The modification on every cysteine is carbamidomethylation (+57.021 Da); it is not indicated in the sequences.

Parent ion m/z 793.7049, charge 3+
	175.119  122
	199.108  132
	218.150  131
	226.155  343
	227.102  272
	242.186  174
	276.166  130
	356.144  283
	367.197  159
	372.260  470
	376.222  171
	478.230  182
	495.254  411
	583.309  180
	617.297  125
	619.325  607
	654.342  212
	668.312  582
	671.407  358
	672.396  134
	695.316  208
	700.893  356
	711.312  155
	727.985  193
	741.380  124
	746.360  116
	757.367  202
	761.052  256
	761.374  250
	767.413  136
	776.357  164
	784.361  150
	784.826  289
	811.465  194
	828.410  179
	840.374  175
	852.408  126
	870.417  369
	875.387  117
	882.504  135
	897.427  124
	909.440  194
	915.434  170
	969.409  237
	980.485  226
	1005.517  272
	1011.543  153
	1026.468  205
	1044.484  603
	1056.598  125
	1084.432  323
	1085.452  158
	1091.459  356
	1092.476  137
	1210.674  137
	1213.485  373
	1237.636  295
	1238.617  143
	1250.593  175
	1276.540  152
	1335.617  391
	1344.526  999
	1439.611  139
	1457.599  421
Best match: not identified

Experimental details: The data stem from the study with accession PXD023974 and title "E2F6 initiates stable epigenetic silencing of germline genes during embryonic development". This one is from Mus musculus. Source instrument: Q Exactive Plus.